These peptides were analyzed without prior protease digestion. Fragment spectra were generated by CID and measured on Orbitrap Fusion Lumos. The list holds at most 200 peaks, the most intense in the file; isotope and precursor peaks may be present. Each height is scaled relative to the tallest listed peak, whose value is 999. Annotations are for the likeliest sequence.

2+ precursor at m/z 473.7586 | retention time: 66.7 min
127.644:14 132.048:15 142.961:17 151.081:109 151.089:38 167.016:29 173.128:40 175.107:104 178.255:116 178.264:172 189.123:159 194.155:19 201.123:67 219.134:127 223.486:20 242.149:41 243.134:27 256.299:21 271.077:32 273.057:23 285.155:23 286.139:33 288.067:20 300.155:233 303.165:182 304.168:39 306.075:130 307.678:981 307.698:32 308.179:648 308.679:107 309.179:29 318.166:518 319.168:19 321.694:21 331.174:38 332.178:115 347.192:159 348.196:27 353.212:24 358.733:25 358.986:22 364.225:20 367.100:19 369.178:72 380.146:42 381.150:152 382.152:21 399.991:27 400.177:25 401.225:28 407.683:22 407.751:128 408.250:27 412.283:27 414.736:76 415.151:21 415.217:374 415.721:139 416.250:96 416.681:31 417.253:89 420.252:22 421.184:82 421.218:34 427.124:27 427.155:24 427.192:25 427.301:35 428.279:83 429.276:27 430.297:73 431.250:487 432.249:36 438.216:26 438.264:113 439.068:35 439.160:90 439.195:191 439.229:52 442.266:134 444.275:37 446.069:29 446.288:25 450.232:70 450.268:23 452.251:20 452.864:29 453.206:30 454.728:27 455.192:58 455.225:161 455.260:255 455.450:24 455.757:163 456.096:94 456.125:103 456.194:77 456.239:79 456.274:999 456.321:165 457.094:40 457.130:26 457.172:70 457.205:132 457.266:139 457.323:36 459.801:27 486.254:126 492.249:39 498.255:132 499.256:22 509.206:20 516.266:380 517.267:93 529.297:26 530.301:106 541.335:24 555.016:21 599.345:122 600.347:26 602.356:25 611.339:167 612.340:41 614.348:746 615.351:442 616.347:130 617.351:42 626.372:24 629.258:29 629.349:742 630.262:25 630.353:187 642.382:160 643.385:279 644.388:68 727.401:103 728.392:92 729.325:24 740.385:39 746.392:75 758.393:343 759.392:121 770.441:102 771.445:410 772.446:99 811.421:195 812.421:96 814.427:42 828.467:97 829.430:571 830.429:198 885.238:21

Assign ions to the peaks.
[(189.123, "y(2)+"), (318.166, "y(3)+"), (431.250, "y(4)+"), (746.392, "y(7)+"), (201.123, "b(2)+"), (516.266, "b(5)+"), (629.349, "b(6)+"), (758.393, "b(7)+"), (829.430, "b(8)+"), (300.155, "y(3)-H2O+"), (498.255, "b(5)-H2O+"), (611.339, "b(6)-H2O+"), (740.385, "b(7)-H2O+"), (811.421, "b(8)-H2O+"), (173.128, "a(2)+"), (415.217, "VTDV internal"), (319.168, "y(3)+ isotope"), (432.249, "y(4)+ isotope"), (499.256, "b(5)-H2O+ isotope"), (517.267, "b(5)+ isotope"), (612.340, "b(6)-H2O+ isotope"), (630.353, "b(6)+ isotope"), (759.392, "b(7)+ isotope"), (812.421, "b(8)-H2O+ isotope"), (830.429, "b(8)+ isotope")]

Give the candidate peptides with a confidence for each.
TVTDVIEAV (very high, 99%)